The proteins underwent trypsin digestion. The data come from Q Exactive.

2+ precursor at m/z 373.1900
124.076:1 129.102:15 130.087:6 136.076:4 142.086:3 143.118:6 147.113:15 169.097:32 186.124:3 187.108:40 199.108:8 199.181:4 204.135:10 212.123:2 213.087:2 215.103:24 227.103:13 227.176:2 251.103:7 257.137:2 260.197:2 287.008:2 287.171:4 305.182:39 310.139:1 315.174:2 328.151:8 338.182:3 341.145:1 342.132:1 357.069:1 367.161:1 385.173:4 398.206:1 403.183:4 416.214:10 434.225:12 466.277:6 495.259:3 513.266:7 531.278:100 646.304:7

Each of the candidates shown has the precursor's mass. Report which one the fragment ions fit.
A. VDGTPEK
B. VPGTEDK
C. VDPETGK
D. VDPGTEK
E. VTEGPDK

C, i.e. VDPETGK.

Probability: 0.99
Peak annotations:
ion	m/z
y1-H2O	129.10
y1-NH3	130.09
y1	147.11
y2-H2O	186.12
a2	187.11
internal PE-CO	199.11
y2	204.14
internal DP	213.09
b2	215.10
internal PE	227.10
y5-H2O 2+	257.14
y3-H2O	287.17
y3	305.18
internal PET-H2O	310.14
internal PET	328.15
internal DPE	342.13
internal PETG	385.17
y4-H2O	416.21
y4	434.23
y5-H2O	513.27
y5	531.28
y6	646.30